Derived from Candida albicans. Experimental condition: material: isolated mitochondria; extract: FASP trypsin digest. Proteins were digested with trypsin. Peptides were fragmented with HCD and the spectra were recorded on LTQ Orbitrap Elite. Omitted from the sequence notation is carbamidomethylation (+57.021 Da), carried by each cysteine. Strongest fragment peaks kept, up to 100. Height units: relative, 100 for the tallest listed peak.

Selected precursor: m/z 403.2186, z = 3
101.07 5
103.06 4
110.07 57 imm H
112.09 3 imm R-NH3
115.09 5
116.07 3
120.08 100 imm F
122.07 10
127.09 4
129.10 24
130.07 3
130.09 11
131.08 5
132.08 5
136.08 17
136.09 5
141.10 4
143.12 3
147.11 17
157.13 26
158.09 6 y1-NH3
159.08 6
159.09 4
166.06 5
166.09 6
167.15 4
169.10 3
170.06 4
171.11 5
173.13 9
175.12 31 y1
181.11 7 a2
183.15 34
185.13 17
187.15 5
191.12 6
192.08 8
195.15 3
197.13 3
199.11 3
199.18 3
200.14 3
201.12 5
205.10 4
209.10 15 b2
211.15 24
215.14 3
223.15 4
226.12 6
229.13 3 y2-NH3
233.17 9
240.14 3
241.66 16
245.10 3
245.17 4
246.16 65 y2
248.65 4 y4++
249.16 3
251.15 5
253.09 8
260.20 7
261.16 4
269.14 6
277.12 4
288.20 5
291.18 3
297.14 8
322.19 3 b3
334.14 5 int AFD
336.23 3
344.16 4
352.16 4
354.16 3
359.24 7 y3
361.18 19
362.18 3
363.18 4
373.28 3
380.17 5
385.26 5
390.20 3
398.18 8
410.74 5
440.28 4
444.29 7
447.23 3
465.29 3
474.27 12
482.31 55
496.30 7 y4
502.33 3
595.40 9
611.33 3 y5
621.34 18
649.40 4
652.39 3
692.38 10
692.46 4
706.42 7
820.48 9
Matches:
#1 AHLGAFDHIAR (prob. 0.99)
Modifications: none
Molecular formula: C54H82N18O14
Precursor mass error: +6.8 ppm
Bond coverage: 7 of 10
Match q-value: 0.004
Protein match: Nuc2p (NUC2, Q5AH07)
Cleavage: one end was not made by the enzyme